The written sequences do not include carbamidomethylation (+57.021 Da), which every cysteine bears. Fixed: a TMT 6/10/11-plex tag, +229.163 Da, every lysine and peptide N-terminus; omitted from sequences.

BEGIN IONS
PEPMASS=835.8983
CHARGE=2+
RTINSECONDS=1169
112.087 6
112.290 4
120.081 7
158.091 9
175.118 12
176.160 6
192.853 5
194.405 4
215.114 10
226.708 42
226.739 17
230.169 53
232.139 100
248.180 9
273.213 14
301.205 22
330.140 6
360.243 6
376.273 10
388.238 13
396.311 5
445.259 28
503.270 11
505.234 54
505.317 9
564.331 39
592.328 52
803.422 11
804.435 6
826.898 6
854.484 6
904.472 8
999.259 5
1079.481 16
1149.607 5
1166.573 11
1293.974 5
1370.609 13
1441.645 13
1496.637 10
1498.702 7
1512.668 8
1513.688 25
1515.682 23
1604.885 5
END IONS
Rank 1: ASGFPNTFDSADGR [almost certain, 99%]
Mods: only the fixed ones
Formula: C69[13C]4H108N19[15N]O25
Mass error: -4.7 ppm
Matched intensity: 66%
Precursor neutral mass: 1669.782 Da
Identified fragments: y1 (175.118) | y2 (232.139) | y5 (505.234) | y10 (1079.481) | b1 (301.205) | b2 (388.238) | b3 (445.259) | b4 (592.328) | b6 (803.422) | b7 (904.472) | b9 (1166.573) | y1-NH3 (158.091) | y2-NH3 (215.114) | y3-NH3 (330.140) | a1 (273.213) | a2 (360.243) | a4 (564.331) | precursor-H2O^2+ (826.898) | imm(R-NH3) (112.087) | imm(F) (120.081) | cleaved tag (230.169) | b6 isotope (804.435)

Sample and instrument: The sample under study is from Arabidopsis thaliana. Recorded for this sample: material: whole seedlings. The proteins underwent trypsin digestion. Instrument: Q Exactive; fragmentation: HCD.